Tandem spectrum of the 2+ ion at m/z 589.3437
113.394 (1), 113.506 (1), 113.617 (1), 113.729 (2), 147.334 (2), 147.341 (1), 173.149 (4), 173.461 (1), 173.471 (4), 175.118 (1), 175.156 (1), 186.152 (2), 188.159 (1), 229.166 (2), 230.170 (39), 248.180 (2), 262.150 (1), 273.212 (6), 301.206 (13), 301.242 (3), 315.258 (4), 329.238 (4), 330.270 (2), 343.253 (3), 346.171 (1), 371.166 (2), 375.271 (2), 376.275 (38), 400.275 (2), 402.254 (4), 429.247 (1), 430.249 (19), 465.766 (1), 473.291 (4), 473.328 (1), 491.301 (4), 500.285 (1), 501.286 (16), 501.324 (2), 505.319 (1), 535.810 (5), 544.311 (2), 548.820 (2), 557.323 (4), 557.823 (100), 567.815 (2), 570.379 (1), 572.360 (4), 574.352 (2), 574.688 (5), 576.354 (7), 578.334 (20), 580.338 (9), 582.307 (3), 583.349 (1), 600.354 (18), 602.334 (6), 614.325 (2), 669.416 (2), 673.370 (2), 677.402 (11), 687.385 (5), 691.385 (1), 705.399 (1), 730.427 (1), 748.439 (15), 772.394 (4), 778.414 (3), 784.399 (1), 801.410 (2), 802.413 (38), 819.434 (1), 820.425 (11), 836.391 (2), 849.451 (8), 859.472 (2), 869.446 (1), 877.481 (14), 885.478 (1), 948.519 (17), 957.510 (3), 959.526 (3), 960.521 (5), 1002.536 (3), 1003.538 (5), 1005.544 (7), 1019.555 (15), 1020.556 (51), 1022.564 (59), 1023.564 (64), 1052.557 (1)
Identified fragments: 376.275 is y1 +K(tmt), 505.319 is y2 +E, 576.354 is y3 +A, 691.385 is y4 +D, 778.414 is y5 +S, 849.451 is y6 +A, 329.238 is b1 +(tmt)-V, 400.275 is b2 +A, 602.334 is b4 +SD, 673.370 is b5 +A, 802.413 is b6 +E, 784.399 is b6-H2O, 301.242 is a1, 580.338 is p-H2O²⁺, 230.170 is intact tag
Candidates:
1) (tmt)-VASDAEK(tmt) [very strong]
Mods: a TMT 6/10/11-plex tag on the N-terminus and a TMT 6/10/11-plex tag on K7; Chemical formula: C45[13C]8H90N10[15N]2O17; Calculated monoisotopic mass: 1176.6756 Da; Mass error: -2.3 ppm; Matched intensity: 22%; Bond coverage: 6 of 6; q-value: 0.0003; Organism: Chaetomium thermophilum; Measured neutral mass: 1176.673 Da; Order taken from the database: none

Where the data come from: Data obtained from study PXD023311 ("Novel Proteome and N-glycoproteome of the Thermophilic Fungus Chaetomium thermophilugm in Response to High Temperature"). The sample originates from Thermochaetoides thermophila. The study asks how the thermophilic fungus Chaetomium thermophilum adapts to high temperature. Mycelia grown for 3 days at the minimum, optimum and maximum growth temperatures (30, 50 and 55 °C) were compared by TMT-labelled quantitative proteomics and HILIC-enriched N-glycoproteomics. Experimental condition: strain: CGMCC 3.17990; material: mycelium; medium: CCM medium; time: 3 days growth; temperature: 30, 50 and 55 °C mixed in one TMT set; fraction: 6. Enzyme: trypsin. Instrument = Q Exactive Plus; fragmentation = HCD.